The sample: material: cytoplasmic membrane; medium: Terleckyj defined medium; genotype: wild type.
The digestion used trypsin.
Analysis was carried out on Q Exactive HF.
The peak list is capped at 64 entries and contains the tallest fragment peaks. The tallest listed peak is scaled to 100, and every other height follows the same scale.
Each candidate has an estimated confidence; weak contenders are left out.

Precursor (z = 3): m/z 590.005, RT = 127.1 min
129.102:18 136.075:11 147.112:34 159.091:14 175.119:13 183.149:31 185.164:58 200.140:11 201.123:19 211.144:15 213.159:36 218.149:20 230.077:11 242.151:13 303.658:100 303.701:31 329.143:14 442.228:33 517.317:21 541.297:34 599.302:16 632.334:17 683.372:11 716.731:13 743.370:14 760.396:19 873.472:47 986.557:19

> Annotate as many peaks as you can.
y1	147.112
y2	218.149
y4	517.317
y5	632.334
y6	760.396
y7	873.472
y8	986.557
b2	213.159
b5	541.297
y1-H2O	129.102
y2-H2O	200.140
y2-NH3	201.123
y6-NH3	743.370
a2	185.164
internal DN	230.077
internal LQ	242.151
internal VDN	329.143
internal VDNL	442.228
imm. W	159.091

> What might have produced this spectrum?
1. IVVDNLQILQDWLAK - 99%

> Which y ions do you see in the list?
y1, y2, y4, y5, y6, y7 and y8.